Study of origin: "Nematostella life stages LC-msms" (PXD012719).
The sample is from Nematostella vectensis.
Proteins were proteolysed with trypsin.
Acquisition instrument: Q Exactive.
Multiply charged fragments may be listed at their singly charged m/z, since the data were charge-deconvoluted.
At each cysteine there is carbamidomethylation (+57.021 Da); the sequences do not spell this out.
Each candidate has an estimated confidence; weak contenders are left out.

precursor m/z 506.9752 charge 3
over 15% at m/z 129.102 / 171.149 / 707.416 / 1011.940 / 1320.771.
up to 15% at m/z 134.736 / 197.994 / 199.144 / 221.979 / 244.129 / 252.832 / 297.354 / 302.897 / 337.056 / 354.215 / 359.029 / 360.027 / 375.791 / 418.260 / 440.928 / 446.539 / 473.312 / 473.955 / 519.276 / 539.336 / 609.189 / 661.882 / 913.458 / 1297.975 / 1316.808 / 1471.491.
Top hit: VVDKNKKPHVQVK - very likely, 90%
PTMs: none
Chemical formula: C68H119N21O18
Protein match: Endoplasmic reticulum chaperone BIP (NEMVEDRAFT_v1g216823, A7SSL5)
Residues: 124-136
Species: Nematostella vectensis
Fragment matches: 1320.77 (y11), 171.15 (a2), 707.42 (y6), 129.10 (y1-H2O), 473.96 (y12+++), 354.22 (y6++), 440.93 (y11+++), 199.14 (b2), 539.34 (y9++), 418.26 (y7++), 473.31 (y4)